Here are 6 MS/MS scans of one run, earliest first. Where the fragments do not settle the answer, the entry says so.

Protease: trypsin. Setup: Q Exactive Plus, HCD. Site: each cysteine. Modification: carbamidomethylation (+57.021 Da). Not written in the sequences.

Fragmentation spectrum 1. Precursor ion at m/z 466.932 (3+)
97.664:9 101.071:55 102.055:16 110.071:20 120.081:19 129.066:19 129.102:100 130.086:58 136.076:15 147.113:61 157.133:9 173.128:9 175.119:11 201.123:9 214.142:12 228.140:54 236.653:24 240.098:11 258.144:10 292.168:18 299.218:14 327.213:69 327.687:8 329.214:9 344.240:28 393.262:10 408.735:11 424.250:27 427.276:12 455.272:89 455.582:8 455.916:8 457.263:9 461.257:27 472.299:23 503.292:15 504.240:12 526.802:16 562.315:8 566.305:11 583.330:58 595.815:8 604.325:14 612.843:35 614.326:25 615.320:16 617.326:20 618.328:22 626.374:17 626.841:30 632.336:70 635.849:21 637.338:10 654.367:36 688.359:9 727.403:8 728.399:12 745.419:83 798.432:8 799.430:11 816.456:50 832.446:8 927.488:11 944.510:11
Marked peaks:
101.071 imm(Q)
102.055 imm(E)
129.102 y_1-H2O
130.086 y_1-NH3
147.113 y_1
228.140 b_4²⁺
258.144 y_2-H2O
292.168 b_5²⁺
299.218 a_3
327.213 b_3
327.687 b_6²⁺
408.735 y_7²⁺
427.276 a_4
455.272 b_4
461.257 p-NH3³⁺
503.292 y_4
526.802 b_9²⁺
562.315 b_10²⁺
566.305 b_5-NH3
583.330 b_5
612.843 y_11-H2O²⁺
614.326 y_5-H2O
618.328 b_11-NH3²⁺
626.374 a_6
626.841 b_11²⁺
632.336 y_5
637.338 b_6-NH3
654.367 b_6
727.403 y_6-H2O
728.399 y_6-NH3
745.419 y_6
799.430 y_7-NH3
816.456 y_7
927.488 y_8-NH3
944.510 y_8
Hits: {"RAVQQAIQ(+0.98)RAEK": "99%"}

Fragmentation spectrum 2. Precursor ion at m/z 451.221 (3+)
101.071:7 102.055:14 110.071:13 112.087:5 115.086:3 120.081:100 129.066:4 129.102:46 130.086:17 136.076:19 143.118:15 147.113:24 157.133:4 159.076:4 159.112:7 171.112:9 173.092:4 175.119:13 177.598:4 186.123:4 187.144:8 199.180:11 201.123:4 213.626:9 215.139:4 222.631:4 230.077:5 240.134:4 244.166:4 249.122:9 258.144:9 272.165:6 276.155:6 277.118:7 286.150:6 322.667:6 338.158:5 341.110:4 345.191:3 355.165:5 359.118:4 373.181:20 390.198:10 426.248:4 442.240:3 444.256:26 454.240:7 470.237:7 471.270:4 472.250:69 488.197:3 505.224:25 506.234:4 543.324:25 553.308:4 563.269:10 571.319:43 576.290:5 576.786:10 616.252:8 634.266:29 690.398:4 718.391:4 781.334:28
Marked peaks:
102.055 a_1
112.087 imm(R-NH3)
120.081 imm(F)
129.102 y_1-H2O
130.086 y_1-NH3
147.113 y_1
230.077 int(N(+0.98)N)
249.122 int(FE-CO)
258.144 y_2-H2O
276.155 y_2
277.118 int(FE)
286.150 b_2
341.110 int(EN(+0.98)N-H2O)
345.191 a_3
359.118 int(EN(+0.98)N)
373.181 b_3
390.198 y_3
444.256 a_4
454.240 b_4-H2O
472.250 b_4
488.197 y_4-NH3
505.224 y_4
543.324 a_5
553.308 b_5-H2O
571.319 b_5
616.252 y_5-H2O
634.266 y_5
718.391 b_6
781.334 y_6
Hits: {"ERSVVFEN(+0.98)NEK": "90%", "ERSVVFENN(+0.98)EK": "5%"}

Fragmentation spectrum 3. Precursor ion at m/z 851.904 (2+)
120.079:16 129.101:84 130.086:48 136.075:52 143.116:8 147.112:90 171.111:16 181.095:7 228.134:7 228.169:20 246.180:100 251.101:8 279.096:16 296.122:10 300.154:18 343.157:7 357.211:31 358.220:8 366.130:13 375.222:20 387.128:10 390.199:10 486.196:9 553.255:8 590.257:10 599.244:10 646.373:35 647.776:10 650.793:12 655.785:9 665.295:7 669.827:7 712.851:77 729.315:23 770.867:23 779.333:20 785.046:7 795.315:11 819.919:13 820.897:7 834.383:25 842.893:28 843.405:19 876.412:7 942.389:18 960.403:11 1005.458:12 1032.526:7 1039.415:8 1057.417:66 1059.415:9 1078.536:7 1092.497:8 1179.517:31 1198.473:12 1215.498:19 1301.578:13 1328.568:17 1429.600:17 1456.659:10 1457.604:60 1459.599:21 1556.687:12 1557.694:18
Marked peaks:
120.079 imm(F)
129.101 y_1-H2O
130.086 y_1-NH3
136.075 imm(Y)
147.112 y_1
228.169 y_2-H2O
246.180 y_2
251.101 a_2
279.096 b_2
357.211 y_3-H2O
366.130 b_3
375.222 y_3
599.244 b_11-H2O²⁺
646.373 y_6
655.785 b_12-H2O²⁺
712.851 y_13²⁺
729.315 b_13²⁺
795.315 b_7
842.893 p-H2O²⁺
942.389 b_8
1039.415 b_9-H2O
1057.417 b_9
1328.568 b_12
1457.604 b_13
1556.687 b_14
1557.694 b_14 isotope
Hits: {"YDSSQ(+0.98)GRFN(+0.98)GTIEVK": "85%"}

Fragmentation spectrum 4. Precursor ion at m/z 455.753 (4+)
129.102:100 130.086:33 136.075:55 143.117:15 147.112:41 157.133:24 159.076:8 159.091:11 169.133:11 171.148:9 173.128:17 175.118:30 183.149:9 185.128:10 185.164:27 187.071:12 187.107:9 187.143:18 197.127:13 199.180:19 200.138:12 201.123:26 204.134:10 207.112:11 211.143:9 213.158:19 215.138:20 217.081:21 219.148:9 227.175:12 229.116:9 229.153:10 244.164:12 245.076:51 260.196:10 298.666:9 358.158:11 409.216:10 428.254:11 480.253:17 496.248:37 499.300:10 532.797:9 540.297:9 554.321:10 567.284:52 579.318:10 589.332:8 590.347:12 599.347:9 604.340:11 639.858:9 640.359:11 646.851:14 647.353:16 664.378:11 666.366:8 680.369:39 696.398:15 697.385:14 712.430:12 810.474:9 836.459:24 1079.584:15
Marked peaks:
159.076 a_2
175.118 y_1
187.071 b_2
358.158 int(N(+0.98)EI)
409.216 y_3
496.248 y_4
540.297 y_10²⁺
567.284 y_5
604.340 y_11²⁺
639.858 y_12²⁺
640.359 y_12²⁺ isotope
680.369 y_6
696.398 y_13²⁺
697.385 b_14-H2O²⁺
836.459 y_8
1079.584 y_10
Hits: {"AN(+0.98)EILAKN(+0.98)KGVIASFSR": "98%"}

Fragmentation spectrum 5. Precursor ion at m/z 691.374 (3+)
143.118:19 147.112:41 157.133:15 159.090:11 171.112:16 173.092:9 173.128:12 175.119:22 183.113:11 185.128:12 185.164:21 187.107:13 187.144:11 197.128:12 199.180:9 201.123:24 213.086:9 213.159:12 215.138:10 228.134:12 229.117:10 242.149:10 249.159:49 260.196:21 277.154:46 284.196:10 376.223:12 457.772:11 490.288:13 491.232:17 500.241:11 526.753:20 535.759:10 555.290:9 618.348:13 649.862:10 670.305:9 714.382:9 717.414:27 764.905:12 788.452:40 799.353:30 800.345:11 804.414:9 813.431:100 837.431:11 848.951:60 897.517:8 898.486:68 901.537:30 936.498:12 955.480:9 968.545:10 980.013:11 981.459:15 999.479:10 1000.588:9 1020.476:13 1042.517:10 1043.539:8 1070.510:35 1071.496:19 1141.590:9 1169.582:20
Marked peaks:
175.119 y_1
249.159 a_2
277.154 b_2
376.223 b_3
649.862 y_12²⁺
714.382 y_13²⁺
764.905 y_14²⁺
813.431 y_15²⁺
848.951 y_16²⁺
898.486 y_17²⁺
980.013 y_18²⁺
Hits: {"LYVAPTEAALAEAQ(+0.98)QRIAR": "50%", "LYVAPTEAALAEAQQ(+0.98)RIAR": "45%"}

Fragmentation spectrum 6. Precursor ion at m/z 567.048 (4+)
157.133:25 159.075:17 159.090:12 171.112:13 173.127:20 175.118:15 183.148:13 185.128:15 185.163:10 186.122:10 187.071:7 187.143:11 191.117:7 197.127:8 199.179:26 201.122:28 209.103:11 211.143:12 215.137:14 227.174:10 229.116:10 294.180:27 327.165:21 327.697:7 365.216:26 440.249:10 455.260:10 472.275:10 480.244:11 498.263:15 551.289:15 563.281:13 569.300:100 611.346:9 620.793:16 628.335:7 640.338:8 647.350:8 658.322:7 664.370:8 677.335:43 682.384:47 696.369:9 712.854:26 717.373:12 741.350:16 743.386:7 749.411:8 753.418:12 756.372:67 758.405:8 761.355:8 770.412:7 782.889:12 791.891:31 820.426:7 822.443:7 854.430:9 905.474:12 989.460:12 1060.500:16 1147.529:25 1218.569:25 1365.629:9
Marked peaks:
157.133 int(AL-CO)
159.075 int(TG)
171.112 int(LG)
185.128 int(AL)
186.122 int(GK)
187.071 int(DA)
201.122 int(ID-CO)
229.116 int(ID)
294.180 y_2
327.165 int(PTGA)
365.216 y_3
440.249 int(PTGAL)
480.244 y_4
498.263 b_6
551.289 b_7-H2O
563.281 y_10²⁺
569.300 b_7
620.793 y_11²⁺
664.370 b_8-H2O
677.335 y_12²⁺
682.384 b_8
712.854 y_13²⁺
717.373 y_21³⁺
741.350 y_7
753.418 b_9
756.372 y_14²⁺
782.889 y_15-H2O²⁺
791.891 y_15²⁺
822.443 b_10-H2O
854.430 y_8
Hits: {"GGKPTGALASAIDRDLGGFDAFK at M+1": "99%"}